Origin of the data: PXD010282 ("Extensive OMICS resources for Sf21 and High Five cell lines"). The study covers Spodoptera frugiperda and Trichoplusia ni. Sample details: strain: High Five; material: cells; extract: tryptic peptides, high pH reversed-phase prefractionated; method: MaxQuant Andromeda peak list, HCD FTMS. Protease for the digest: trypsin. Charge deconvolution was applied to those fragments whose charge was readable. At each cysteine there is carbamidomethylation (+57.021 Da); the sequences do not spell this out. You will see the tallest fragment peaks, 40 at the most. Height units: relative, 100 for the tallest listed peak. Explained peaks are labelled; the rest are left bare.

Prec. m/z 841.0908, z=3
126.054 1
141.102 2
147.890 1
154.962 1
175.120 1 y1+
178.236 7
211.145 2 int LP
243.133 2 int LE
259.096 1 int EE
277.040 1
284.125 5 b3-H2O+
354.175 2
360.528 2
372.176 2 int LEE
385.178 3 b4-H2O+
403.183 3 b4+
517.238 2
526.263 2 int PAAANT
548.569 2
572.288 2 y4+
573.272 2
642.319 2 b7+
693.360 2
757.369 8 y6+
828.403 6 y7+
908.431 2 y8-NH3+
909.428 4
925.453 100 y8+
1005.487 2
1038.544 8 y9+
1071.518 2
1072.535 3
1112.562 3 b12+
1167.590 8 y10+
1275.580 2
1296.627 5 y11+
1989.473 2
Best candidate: ATETPAAANTLALEELPAGQYSFR
Est. probability: 90%
Runners-up: none close
Molecular formula: C111H173N29O38
Calculated mass: 2520.2496 Da
Matched intensity: 80%
Bond coverage: 11 of 23
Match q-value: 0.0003
Residues whose order the peaks leave open: A1-T4, P5-A7, A8-A12, G19-Q20, Y21-F23